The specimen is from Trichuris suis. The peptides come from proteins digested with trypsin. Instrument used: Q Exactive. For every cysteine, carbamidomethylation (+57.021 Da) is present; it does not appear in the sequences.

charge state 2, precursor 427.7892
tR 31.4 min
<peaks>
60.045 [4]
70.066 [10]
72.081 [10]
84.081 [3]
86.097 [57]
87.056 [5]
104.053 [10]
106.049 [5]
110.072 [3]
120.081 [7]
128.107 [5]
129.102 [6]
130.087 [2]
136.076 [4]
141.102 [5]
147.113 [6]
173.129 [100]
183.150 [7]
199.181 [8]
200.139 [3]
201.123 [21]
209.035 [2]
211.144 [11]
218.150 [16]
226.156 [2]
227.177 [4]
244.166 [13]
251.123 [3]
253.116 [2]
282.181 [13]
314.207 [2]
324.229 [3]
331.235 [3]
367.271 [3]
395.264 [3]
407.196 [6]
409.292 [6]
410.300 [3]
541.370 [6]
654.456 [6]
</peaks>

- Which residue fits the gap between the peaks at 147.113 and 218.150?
  The residue matching the gap of 71.037 is alanine (A), residue mass 71.037.

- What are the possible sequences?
  SIIIPLAK [98%]

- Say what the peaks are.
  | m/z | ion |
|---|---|
| 60.045 | a1 |
| 70.066 | immonium P |
| 84.081 | immonium K-NH3 |
| 86.097 | immonium L/I |
| 129.102 | y1-H2O |
| 130.087 | y1-NH3 |
| 147.113 | y1 |
| 173.129 | a2 |
| 183.150 | IP-CO internal |
| 199.181 | II-CO internal |
| 200.139 | y2-H2O |
| 201.123 | b2 |
| 211.144 | IP internal |
| 218.150 | y2 |
| 227.177 | II internal |
| 282.181 | PLA internal |
| 314.207 | b3 |
| 324.229 | IIP internal |
| 331.235 | y3 |
| 395.264 | IPLA internal |
| 541.370 | y5 |
| 654.456 | y6 |

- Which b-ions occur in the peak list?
  b2 and b3.

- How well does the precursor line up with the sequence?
  Theoretical m/z 427.7891; mass error +0.2 ppm.

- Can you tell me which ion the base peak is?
  The m/z 173.129 peak is a2, meaning the first 2 residues (SI), charge 1+, minus CO.